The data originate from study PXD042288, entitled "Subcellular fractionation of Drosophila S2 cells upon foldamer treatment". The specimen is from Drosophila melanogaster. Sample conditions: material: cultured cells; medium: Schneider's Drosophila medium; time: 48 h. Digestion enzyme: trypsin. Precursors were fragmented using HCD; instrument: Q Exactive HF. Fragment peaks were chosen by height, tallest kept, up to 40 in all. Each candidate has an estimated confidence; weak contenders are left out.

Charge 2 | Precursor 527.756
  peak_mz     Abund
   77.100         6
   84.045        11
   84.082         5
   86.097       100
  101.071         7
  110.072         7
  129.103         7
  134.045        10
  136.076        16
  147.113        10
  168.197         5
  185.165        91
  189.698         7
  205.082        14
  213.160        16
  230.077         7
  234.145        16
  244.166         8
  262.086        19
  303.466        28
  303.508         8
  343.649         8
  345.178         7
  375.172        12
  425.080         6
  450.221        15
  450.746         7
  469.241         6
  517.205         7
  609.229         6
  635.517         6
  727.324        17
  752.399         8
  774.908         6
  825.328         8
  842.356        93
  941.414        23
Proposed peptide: LVDNYSESK, 99%
Mods: none
Monoisotopic mass: 1053.4979 Da
Bond coverage: 6 of 8
Species: Drosophila melanogaster
Precursor neutral mass: 1053.497 Da
Stretches of unproven order: N4-Y5, S6-E7
Annotated peaks:
y_1: 147.113
y_2: 234.145
y_4: 450.221
y_6: 727.324
y_7: 842.356
y_8: 941.414
b_2: 213.160
y_1-H2O: 129.103
y_3-H2O: 345.178
y_7-NH3: 825.328
a_2: 185.165
int(DN): 230.077
imm E-H2O: 84.045
imm K-NH3: 84.082
imm L/I: 86.097
imm Y: 136.076